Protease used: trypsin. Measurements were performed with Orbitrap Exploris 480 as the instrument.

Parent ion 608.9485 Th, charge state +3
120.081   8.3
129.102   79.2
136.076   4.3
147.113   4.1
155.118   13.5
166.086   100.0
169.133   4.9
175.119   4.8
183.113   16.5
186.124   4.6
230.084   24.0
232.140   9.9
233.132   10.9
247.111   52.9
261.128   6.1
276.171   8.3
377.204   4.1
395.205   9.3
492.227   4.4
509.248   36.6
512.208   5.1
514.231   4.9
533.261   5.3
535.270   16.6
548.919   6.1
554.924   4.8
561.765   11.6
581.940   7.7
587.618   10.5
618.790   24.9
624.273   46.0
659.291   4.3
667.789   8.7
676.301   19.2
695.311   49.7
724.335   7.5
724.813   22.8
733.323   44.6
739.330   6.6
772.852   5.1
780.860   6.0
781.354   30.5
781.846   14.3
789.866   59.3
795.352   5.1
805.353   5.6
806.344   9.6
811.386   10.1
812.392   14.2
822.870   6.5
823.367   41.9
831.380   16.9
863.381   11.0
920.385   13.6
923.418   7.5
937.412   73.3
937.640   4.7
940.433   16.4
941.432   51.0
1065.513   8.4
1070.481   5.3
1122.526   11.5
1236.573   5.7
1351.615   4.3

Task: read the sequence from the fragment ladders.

For precursor m/z 608.9485 and charge 3+: neutral mass 1823.824 Da.

y ladder (C-terminus first), start = water + proton (19.018):
y1 175.119: +156.101 = R
y2 232.140: +57.021 = G
y3 395.205: +163.065 = Y
y4 509.248: +114.043 = N
y5 624.273: +115.025 = D
y6 695.311: +71.038 = A
y7 823.367: +128.056 = Q
y8 937.412: +114.045 = N
y9 1065.513: +128.101 = K
y10 1122.526: +57.013 = G
y11 1236.573: +114.047 = N
Gap from the last y ion to MH+: 588.26 = a stretch that the mass alone does not identify

Result: <588.26>NGKNQADNYGR, incomplete where a mass is shown.

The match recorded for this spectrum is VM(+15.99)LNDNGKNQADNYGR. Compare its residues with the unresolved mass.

The gap of 588.26 is VM(+15.99)LND, calculated 588.258.
Calculated mass 1823.822 Da; observed 1823.824 Da.

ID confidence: very strong
Fragment matches: 937.41 [y8]; 789.87 [y14^2]; 247.11 [b2]; 695.31 [y6]; 624.27 [y5]; 733.32 [y13^2]; 823.37 [y7]; 509.25 [y4]; 781.35 [y14-NH3^2]; 618.79 [y11^2]; 724.81 [y13-NH3^2]; 676.30 [y12^2]; 831.38 [y15-CH4SO^2]; 183.11 [b2-CH4SO]; 920.39 [y8-NH3]; 561.77 [y10^2]; 1122.53 [y10]; 863.38 [y15^2]; 233.13 [int. M(+15.99)L-CO]; 587.62 [precursor-CH4SO^3]; 232.14 [y2]; 806.34 [y7-NH3]; 395.21 [y3]; 667.79 [y12-NH3^2]; 1065.51 [y9]; 261.13 [int. M(+15.99)L]; 780.86 [y14-H2O^2]; 1236.57 [y11]; 805.35 [y7-H2O]; 533.26 [y9^2]; 175.12 [y1]; 186.12 [int. GK]; 136.08 [immonium Y]